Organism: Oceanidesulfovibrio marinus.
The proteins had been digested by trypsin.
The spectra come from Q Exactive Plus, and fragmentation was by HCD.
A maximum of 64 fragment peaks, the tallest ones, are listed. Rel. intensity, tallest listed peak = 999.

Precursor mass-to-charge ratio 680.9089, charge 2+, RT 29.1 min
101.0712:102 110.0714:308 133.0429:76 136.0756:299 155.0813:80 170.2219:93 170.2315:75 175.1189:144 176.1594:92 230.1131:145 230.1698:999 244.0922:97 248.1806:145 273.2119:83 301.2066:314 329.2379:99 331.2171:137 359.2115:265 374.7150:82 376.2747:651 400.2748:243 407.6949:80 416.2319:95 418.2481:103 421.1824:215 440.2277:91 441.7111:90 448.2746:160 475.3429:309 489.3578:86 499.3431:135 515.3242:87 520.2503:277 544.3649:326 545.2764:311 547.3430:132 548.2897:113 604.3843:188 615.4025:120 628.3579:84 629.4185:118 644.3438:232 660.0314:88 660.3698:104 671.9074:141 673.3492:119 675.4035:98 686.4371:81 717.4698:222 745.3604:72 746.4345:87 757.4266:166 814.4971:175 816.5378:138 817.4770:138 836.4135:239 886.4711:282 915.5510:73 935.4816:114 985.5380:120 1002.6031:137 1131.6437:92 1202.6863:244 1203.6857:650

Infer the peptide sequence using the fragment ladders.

Precursor at m/z 680.9089 and 2+, hence neutral mass 1359.803 Da.

The y-ion series, read from the C-terminus, with a start of 19.018 (water plus a proton):
y1 376.2747: +357.2569 = K(+229.16)
y2 475.3429: +99.0682 = V
y3 604.3843: +129.0414 = E
y4 717.4698: +113.0855 = L/I
y5 816.5378: +99.0680 = V
y? 1002.6031: +186.0653 = a gap consistent with W, or A + D, or E + G
Interval from the last y ion to the full peptide (MH+): 358.21 = E with the terminal +229.16

Reading from the N-terminal end, the b series starts at a proton (1.007):
b1 359.2115: +358.2042 = E with the terminal +229.16
b2 416.2319: +57.0204 = G
b3 545.2764: +129.0445 = E
b4 644.3438: +99.0674 = V
b5 757.4266: +113.0828 = L/I
b6 886.4711: +129.0445 = E
b7 985.5380: +99.0669 = V
Between the last b ion and the whole peptide (MH+ - H2O): 357.26 = K(+229.16)

The peptide (+229.16)-EGEVIEVK(+229.16) is the match, with a theoretical mass of 1359.802 Da. The ladders do not distinguish L from I.

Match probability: 99%
Peak identities:
| m/z | ion |
|---|---|
| 230.17 | cleaved tag |
| 331.22 | a1+ |
| 359.21 | b1+ |
| 376.27 | y1+ |
| 416.23 | b2+ |
| 475.34 | y2+ |
| 545.28 | b3+ |
| 604.38 | y3+ |
| 644.34 | b4+ |
| 671.91 | precursor-H2O++ |
| 717.47 | y4+ |
| 757.43 | b5+ |
| 816.54 | y5+ |
| 886.47 | b6+ |
| 985.54 | b7+ |
| 1002.60 | y7+ |
Likely interfering peptide: (+229.16)-AFVQAAPAK(+229.16), charge 2, m/z 680.92; its peaks: b2+ 448.27, y3+ 544.36, b3+ 547.34, y4+ 615.40, b4+ 675.40, y5+ 686.44, b5+ 746.43, y6+ 814.50, b6+ 817.48